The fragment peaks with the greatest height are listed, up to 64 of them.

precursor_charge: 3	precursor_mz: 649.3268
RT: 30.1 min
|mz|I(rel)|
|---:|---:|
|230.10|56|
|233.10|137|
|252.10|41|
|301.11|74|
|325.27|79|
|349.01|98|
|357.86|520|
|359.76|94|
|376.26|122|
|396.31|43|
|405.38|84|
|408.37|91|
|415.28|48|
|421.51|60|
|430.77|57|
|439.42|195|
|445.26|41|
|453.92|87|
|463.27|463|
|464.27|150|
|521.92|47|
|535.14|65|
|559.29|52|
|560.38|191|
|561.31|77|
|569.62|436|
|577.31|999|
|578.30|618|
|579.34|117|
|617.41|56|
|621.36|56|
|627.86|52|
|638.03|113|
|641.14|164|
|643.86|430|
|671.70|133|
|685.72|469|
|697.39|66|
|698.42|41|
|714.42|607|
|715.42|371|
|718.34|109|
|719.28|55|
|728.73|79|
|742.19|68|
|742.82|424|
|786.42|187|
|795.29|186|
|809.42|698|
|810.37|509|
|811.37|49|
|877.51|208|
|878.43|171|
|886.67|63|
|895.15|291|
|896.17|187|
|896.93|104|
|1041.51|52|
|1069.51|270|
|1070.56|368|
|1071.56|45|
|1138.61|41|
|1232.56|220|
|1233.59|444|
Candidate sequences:
1) (+229.16)-QGYAC(+57.02)PYYHNSK(+229.16) (very strong, 99%)
Calculated mass: 1944.9558 Da
Mass error: +1.4 ppm
Bond coverage: 9 of 11
Protein match: RING finger protein unkempt homolog (UNK, Q9C0B0)
Location: 230-241
Neutral mass: 1944.959 Da
Residues whose order the peaks leave open: Y3-C5
Peak annotations: y4++ 357.86 | y1+ 376.26 | b5++ 405.38 | b2+ 415.28 | y5++ 439.42 | b6++ 453.92 | y2+ 463.27 | y2+ 13C 464.27 | y3-H2O+ 559.29 | y7++ 569.62 | y3+ 577.31 | a4+ 621.36 | b9++ 685.72 | y4-NH3+ 697.39 | y4+ 714.42 | b10++ 742.82 | y11++ 795.29 | b5+ 809.42 | y5+ 877.51 | b7+ 1069.51 | b8+ 1232.56

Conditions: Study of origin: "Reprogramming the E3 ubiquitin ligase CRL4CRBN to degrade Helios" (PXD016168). The sample was obtained from Homo sapiens. Experimental condition: run type: fraction series; strain: Jurkat; material: cells; health: T-cell acute lymphoblastic leukemia cell line; time: 4 hours; tmt channels: vehicle (DMSO) x3, ALV1 1 µM, ALV2 1 µM; fraction: 7. Proteolysis was carried out with trypsin. Precursors were fragmented using CID; instrument: Orbitrap Fusion Lumos. The fragment scans are low resolution (about ±0.5 m/z).